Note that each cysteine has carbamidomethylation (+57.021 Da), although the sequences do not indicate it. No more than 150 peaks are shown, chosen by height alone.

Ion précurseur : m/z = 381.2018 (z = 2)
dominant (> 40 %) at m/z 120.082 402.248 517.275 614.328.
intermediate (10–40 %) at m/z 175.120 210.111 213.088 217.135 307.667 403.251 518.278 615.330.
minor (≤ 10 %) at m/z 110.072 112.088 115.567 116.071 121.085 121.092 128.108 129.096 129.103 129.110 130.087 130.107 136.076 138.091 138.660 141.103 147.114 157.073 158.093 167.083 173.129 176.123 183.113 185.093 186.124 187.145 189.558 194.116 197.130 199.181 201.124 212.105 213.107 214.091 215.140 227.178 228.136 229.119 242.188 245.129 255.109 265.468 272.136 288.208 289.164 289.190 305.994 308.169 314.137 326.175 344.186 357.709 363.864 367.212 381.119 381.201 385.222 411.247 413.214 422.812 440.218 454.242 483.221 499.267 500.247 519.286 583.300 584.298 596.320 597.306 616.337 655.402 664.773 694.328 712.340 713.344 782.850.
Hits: {"FPDLNR": "very strong"}
Modified residues: none | Error: +3.0 ppm | Matched intensity: 84% | Backbone bonds with an ion: 5 of 5 | Precursor neutral mass: 760.389 Da
Fragment matches: 112.09 = imm R-NH3, 120.08 = imm F, 121.09 = imm F iso1, 158.09 = y1-NH3, 175.12 = y1, 176.12 = y1 iso1, 185.09 = int PD-CO, 201.12 = int DL-CO, 213.09 = int PD, 214.09 = int PD iso1, 217.14 = a2, 228.14 = int LN, 229.12 = int DL, 245.13 = b2, 272.14 = y2-NH3, 289.16 = y2, 307.67 = y5^2, 308.17 = y5^2 iso1, 326.18 = int PDL, 381.20 = precursor^2, 385.22 = y3-NH3, 402.25 = y3, 403.25 = y3 iso1, 440.22 = int PDLN, 499.27 = y4-H2O, 500.25 = y4-NH3, 517.28 = y4, 518.28 = y4 iso1, 519.29 = y4 iso2, 596.32 = y5-H2O, 597.31 = y5-NH3, 614.33 = y5, 615.33 = y5 iso1, 616.34 = y5 iso2

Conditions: The sample derives from Homo sapiens. Fragmentation: HCD.